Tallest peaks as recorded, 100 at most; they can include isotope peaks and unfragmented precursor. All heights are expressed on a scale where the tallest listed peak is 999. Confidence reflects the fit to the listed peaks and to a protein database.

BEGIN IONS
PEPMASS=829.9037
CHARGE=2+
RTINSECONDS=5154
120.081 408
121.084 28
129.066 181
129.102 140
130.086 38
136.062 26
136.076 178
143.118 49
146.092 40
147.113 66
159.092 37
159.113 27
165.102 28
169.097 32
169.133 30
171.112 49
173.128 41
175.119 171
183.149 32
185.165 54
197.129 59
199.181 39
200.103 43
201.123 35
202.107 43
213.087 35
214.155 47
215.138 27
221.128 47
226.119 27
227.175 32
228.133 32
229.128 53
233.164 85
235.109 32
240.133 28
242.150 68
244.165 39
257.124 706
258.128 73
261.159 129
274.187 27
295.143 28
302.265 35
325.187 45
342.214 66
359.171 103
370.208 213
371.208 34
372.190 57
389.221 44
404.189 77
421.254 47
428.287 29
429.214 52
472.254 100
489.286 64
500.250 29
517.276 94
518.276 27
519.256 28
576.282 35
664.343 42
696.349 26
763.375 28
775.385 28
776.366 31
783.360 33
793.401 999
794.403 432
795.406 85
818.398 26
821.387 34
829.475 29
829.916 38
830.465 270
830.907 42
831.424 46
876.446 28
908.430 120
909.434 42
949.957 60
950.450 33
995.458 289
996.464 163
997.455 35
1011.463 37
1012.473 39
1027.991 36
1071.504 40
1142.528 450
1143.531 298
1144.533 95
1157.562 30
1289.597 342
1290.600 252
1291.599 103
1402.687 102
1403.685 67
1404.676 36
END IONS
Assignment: GAQLFFSDPSGMFVR
How sure: near certain
Could also be: -
Formula: C76H111N19O21S
Error: +0.4 ppm
Bonds covered: 11 of 14
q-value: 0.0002
From protein: Proteasome subunit alpha type (Esi_0071_0020, D7G614)
Location: 149-163
Taxon: Ectocarpus siliculosus
Measured neutral mass: 1657.793 Da
Order not fixed by the main ion series: G1-A2, S10-M12
Peak labels: imm. F at 120.081, imm. F M+1 at 121.084, b2 at 129.066, y1 at 175.119, internal-AQ at 200.103, internal-DP at 213.087, internal-QL-CO at 214.155, a3 at 229.128, internal-LF-CO at 233.164, internal-FS at 235.109, internal-QL at 242.150, b3 at 257.124, b3 M+1 at 258.128, internal-LF at 261.159, y2 at 274.187, internal-FF at 295.143, a4 at 342.214, b4 at 370.208, b4 M+1 at 371.208, internal-QLF at 389.221, y3 at 421.254, b5-NH3 at 500.250, b5 at 517.276, b5 M+1 at 518.276, b6 at 664.343, y6 at 696.349, y7-H2O at 775.385, y7 at 793.401, y7 M+1 at 794.403, y7 M+2 at 795.406, p-NH3²⁺ at 821.387, y8 at 908.430, y8 M+1 at 909.434, y9 at 995.458, y9 M+1 at 996.464, y10 at 1142.528, y10 M+1 at 1143.531, y10 M+2 at 1144.533, y11 at 1289.597, y11 M+1 at 1290.600, y11 M+2 at 1291.599, y12 at 1402.687, y12 M+1 at 1403.685

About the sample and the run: This sample is of Ectocarpus siliculosus origin. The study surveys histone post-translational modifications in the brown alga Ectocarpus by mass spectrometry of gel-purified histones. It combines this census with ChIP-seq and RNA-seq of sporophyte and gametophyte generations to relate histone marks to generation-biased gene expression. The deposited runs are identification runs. Experimental condition: strain: Ec32; material: histones from isolated nuclei; extract: acid-extracted histones, SDS-PAGE gel band, protease digest. Proteolysis was carried out with trypsin. The peptide ions were fragmented by HCD; the mass spectrometer was Q Exactive HF-X.